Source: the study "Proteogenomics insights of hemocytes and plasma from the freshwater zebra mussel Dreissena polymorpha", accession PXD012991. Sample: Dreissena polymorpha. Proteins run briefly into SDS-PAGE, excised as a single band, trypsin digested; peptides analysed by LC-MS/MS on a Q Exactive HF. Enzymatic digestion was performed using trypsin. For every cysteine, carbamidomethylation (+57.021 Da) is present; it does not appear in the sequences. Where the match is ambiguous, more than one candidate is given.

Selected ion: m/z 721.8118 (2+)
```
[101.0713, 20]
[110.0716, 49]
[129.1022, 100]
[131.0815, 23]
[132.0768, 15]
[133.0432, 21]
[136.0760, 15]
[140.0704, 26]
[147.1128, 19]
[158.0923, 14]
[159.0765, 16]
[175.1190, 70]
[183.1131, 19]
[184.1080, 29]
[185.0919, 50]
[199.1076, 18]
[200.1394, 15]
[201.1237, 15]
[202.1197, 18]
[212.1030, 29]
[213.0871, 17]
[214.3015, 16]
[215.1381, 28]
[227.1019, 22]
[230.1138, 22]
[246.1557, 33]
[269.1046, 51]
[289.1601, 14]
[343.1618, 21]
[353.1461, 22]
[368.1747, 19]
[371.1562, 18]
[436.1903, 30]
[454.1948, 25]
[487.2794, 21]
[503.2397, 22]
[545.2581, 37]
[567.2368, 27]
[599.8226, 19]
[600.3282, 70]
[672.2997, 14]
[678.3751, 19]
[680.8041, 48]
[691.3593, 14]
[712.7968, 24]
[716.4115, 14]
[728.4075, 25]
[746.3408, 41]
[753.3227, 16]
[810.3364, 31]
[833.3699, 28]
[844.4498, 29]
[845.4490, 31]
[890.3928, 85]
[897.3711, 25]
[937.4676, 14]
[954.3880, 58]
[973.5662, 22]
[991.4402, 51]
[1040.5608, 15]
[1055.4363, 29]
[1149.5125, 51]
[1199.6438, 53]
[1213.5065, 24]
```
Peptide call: QTGTTGSGWMM[Oxidation]NR [moderate, 75%] / QTGTTGSGWM[Oxidation]MNR [very low, 25%]
Protein's organism: Dreissena polymorpha | Observed mass: 1441.609 Da
Peak assignments, taking the likeliest candidate: {"a1": 101.07, "y1-NH3": 158.09, "y1": 175.12, "a2": 202.12, "b2-H2O": 212.10, "b2-NH3": 213.09, "b2": 230.11, "y2": 289.16, "b4-NH3": 371.16, "y3": 436.19, "y4-CH4SO": 503.24, "y4": 567.24, "b8-H2O": 672.30, "precursor-H2O++": 712.80, "y6-CH4SO": 746.34, "y5": 753.32, "y6": 810.34, "y7-CH4SO": 833.37, "y8-CH4SO": 890.39, "y7": 897.37, "y8": 954.39, "y9-CH4SO": 991.44, "y9": 1055.44, "y11-CH4SO": 1149.51, "y11": 1213.51}